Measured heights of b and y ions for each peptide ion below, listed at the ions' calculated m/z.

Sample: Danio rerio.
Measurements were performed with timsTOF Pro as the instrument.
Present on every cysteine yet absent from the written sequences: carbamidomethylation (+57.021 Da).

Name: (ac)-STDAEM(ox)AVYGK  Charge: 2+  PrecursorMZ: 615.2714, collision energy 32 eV
204.134,0.474 [y2]
346.124,0.605 [b3]
367.198,1.000 [y3]
417.162,0.316 [b4]
466.266,0.526 [y4]
537.303,0.566 [y5]
546.204,0.276 [b5]
684.339,0.605 [y6]
693.240,0.145 [b6]
813.381,0.540 [y7]
884.418,0.276 [y8]
999.445,0.250 [y9]

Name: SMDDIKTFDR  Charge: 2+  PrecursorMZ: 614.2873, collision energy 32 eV
219.080,0.171 [b2]
290.146,0.226 [y2]
334.107,0.382 [b3]
437.214,0.347 [y3]
449.134,0.699 [b4]
538.262,0.779 [y4]
562.218,0.181 [b5]
666.357,1.000 [y5]
779.441,0.332 [y6]
791.360,0.146 [b7]
894.468,0.317 [y7]
1009.495,0.186 [y8]
1053.456,0.050 [b9]

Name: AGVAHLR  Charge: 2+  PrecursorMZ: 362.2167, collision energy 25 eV
288.203,0.150 [y2]
425.262,0.242 [y3]
496.299,1.000 [y4]
595.367,0.144 [y5]
652.389,0.211 [y6]

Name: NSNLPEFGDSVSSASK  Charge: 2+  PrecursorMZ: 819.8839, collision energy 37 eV
202.082,0.181 [b2]
234.145,0.238 [y2]
305.182,0.154 [y3]
316.125,0.789 [b3]
392.214,0.212 [y4]
429.209,1.000 [b4]
479.246,0.223 [y5]
526.262,0.185 [b5]
578.314,0.035 [y6]
655.305,0.173 [b6]
665.346,0.119 [y7]
780.373,0.131 [y8]
802.373,0.123 [b7]
837.395,0.042 [y9]
859.394,0.096 [b8]
984.463,0.069 [y10]
1113.506,0.038 [y11]
1210.559,0.119 [y12]
1323.643,0.038 [y13]

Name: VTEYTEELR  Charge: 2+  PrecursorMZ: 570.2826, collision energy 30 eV
288.203,0.140 [y2]
330.166,0.323 [b3]
417.246,0.445 [y3]
493.229,0.067 [b4]
546.288,0.274 [y4]
647.336,1.000 [y5]
723.320,0.342 [b6]
810.399,0.872 [y6]
939.442,0.482 [y7]
1040.490,0.348 [y8]

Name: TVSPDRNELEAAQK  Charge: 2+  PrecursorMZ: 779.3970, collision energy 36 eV
201.123,0.471 [b2]
275.171,0.809 [y2]
288.155,0.632 [b3]
346.208,0.824 [y3]
417.246,1.000 [y4]
500.235,0.338 [b5]
546.288,0.397 [y5]
656.336,0.177 [b6]
659.372,0.353 [y6]
770.379,0.294 [b7]
788.415,0.353 [y7]
899.422,0.191 [b8]
1012.506,0.132 [b9]
1141.548,0.323 [b10]
1212.585,0.162 [b11]
1283.623,0.868 [b12]
1411.681,0.382 [b13]

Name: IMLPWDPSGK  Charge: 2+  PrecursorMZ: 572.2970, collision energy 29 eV
245.132,0.515 [b2]
291.166,0.119 [y3]
358.216,0.198 [b3]
388.219,1.000 [y4]
503.246,0.099 [y5]
689.325,0.356 [y6]
786.378,0.366 [y7]
899.462,0.515 [y8]
1030.503,0.218 [y9]